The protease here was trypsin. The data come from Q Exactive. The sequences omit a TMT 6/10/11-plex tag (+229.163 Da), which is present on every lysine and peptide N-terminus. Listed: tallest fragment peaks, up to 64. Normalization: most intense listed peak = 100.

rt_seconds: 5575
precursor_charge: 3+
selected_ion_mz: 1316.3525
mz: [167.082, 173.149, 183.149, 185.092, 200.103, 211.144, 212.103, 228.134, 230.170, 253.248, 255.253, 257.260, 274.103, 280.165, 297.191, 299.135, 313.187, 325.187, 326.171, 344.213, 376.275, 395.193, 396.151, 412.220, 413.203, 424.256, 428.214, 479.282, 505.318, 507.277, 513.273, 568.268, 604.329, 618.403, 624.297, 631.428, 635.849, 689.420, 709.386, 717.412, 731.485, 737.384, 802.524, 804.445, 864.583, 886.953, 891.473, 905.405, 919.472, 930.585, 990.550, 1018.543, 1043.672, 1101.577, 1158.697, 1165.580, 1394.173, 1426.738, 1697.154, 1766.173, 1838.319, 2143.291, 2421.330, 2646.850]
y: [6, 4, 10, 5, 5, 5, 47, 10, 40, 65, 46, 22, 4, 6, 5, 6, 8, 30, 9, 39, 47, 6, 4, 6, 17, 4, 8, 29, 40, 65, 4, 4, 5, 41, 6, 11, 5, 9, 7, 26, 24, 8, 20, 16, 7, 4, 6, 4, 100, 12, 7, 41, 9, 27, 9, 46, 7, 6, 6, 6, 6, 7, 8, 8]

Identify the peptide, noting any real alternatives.
NYPLSDVM(ox)PLDSPNIVQAAEGSSSADIQALLEK
Reliability: 99%

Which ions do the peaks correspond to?
376.275 → y1+
505.318 → y2+
618.403 → y3+
731.485 → y4+
802.524 → y5+
930.585 → y6+
1043.672 → y7+
1158.697 → y8+
344.213 → b1+
507.277 → b2+
604.329 → b3+
717.412 → b4+
804.445 → b5+
919.472 → b6+
1018.543 → b7+
1165.580 → b8+
1101.577 → b8-CH4SO+
1426.738 → b11-CH4SO+
479.282 → a2+
689.420 → a4+
891.473 → a6+
990.550 → a7+
167.082 → internal SP-H2O
183.149 → internal PL-CO
185.092 → internal SP
200.103 → internal QA
211.144 → internal PL
212.103 → internal PN
228.134 → internal NI
274.103 → internal EGS
299.135 → internal SPN
313.187 → internal IQA
325.187 → internal PNI
326.171 → internal PLD
412.220 → internal SPNI
413.203 → internal PLSD
424.256 → internal PNIV
428.214 → internal ADIQ
624.297 → internal PLDSPN
230.170 → intact tag

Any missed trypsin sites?
No site was missed.